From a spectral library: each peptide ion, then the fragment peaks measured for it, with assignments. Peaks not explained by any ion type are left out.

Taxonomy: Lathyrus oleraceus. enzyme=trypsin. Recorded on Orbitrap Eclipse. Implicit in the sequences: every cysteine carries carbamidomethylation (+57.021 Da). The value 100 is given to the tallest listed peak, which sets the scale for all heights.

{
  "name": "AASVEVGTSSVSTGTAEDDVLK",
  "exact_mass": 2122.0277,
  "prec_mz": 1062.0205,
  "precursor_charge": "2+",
  "moz": [1135.551,1566.751,1408.682,947.471,1321.650,1665.817,1234.620,458.226,440.215,1048.519,311.172,1509.730,1548.740,789.400,212.103,316.151,230.114,159.113,589.319,718.361,474.294,539.283,387.189,557.294,229.119,187.108,430.229,784.390,1647.818,260.198,1794.877,890.454,329.182,697.350,298.140,415.222,359.263,328.187,824.404,359.156,929.464,529.302,596.305,301.188,802.395,715.364,143.081,115.087,129.102,130.087,147.113],
  "intensity": [100.0,89.1,49.5,39.7,36.3,29.8,29.7,28.4,27.5,25.9,25.0,24.3,17.3,15.1,14.6,14.1,13.9,13.7,13.6,13.3,12.6,11.8,10.7,10.5,9.3,8.4,8.3,8.0,7.9,7.2,6.9,6.2,6.2,6.0,5.3,5.3,5.2,5.2,5.1,4.6,4.4,4.4,4.4,4.3,3.9,3.8,3.7,3.3,3.2,2.9,2.5],
  "ann": ["y11","y16","y14","y9","y13","y17","y12","b5","b5-H2O","y10","b4-H2O","y15","y16-H2O","y7","b3-H2O","int. SVE","b3","int. SV-CO","y5","y6","y4","b6-H2O","int. ASVE","b6","int. VE","int. SV","a5","b9-H2O","y17-H2O","y2","y18","y8","b4","b8-H2O","int. SVE-H2O","int. SVEV","y3","int. VEV","y17-H2O 2+","int. GTAE","y9-H2O","a6","b7-H2O","a4","b9","b8","b2","a2","y1-H2O","y1-NH3","y1"]
}
Posterior probability: 0.99

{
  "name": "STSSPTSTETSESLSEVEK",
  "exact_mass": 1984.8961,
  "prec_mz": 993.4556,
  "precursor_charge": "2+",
  "moz": [812.386,1108.539,1623.761,1425.661,1237.581,1007.491,1338.632,591.300,791.416,345.141,1526.710,803.381,920.453,189.087,258.109,375.225,855.901,199.107,704.380,504.267,268.129,276.155,171.112,161.091,258.145,171.076,1219.570,516.230,147.112,1605.752,1407.652,300.119,286.140,543.242,363.151,1320.612,1508.696,846.898,1090.529,373.172,617.274,561.251,318.130,630.276,442.196,129.102,731.321,1710.790,217.081,890.412,181.096,387.189,419.176,130.086,961.419],
  "intensity": [100.0,79.9,72.7,64.7,57.0,54.4,52.2,35.9,35.0,29.5,28.6,23.7,22.7,22.6,21.5,18.0,17.2,14.6,14.6,14.5,14.5,14.2,12.4,12.1,11.6,10.0,10.0,9.1,8.9,8.7,8.3,7.4,7.4,6.6,5.9,5.9,5.6,5.6,5.2,5.1,5.1,4.8,4.7,4.6,4.5,4.1,4.0,3.9,3.9,3.7,3.7,3.6,3.5,3.4,3.3],
  "ann": ["y15 2+","y10","y15","y13","y11","y9","y12","y5","y7","b4-H2O","y14","y15-H2O 2+","y8","b2","b3-H2O","y3","y16 2+","int. PT","y6","y4","int. SPT-H2O","y2","int. PT-CO","a2","y2-H2O","b2-H2O","y11-H2O","int. PTSTE","y1","y15-H2O","y13-H2O","int. STE-H2O","int. SPT","b6-H2O","b4","y12-H2O","y14-H2O","y16-H2O 2+","y10-H2O","int. TSSP","int. PTSTET","b6","int. STE","b7-H2O","b5-H2O","y1-H2O","b8-H2O","y16","int. SE","y17-H2O 2+","int. PT-H2O","int. PTST","int. TSTE","y1-NH3","b10-H2O"]
}
Posterior probability: 0.99

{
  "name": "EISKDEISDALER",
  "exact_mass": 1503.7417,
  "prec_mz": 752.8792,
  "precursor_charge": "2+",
  "moz": [1047.496,743.875,631.817,690.344,932.470,803.428,215.139,1262.623,216.135,488.284,588.301,1175.590,555.279,573.290,175.119,603.312,688.357,702.332,684.326,243.135,914.458,331.162,312.156,198.124,622.812,460.206,797.407,304.163,815.415,1017.476,417.247,1029.487,999.466,225.124,1088.514,313.152,1244.609,330.167,458.262,287.136,486.257,440.252,1030.473,579.787,1070.507,545.294,244.131,674.338,902.450,400.220,579.296,201.124,358.162,679.358,1330.639],
  "intensity": [100.0,97.7,55.5,52.3,41.4,35.1,34.4,32.2,30.8,30.6,24.0,14.5,13.1,12.9,11.7,9.1,9.1,7.1,6.2,5.6,5.4,5.2,5.1,5.0,4.9,4.0,3.9,3.9,3.6,3.5,3.5,3.4,3.3,2.7,2.5,2.5,2.4,2.2,2.1,1.8,1.8,1.6,1.6,1.6,1.5,1.4,1.3,1.3,1.3,1.3,1.2,1.1,1.1,1.1,1.0],
  "ann": ["y9","precursor-H2O 2+","y11 2+","y6","y8","y7","a2","y11","int. SK","y4","y10 2+","y10","b5-H2O","b5","y1","y5","y12 2+","b6","b6-H2O","b2","y8-H2O","int. SKD","b3-H2O","int. SK-H2O","y11-H2O 2+","int. SKDE","b7-H2O","y2","b7","b9","y3","y9-H2O","b9-H2O","b2-H2O","b10","int. SKD-H2O","y11-H2O","b3","b4","y2-NH3","int. KDEI","b4-H2O","y9-NH3","y10-NH3 2+","b10-H2O","a5","int. KD","a6","b8","y3-NH3","y10-H2O 2+","int. IS","int. DEI","y12-H2O 2+","b12"]
}
Posterior probability: 0.99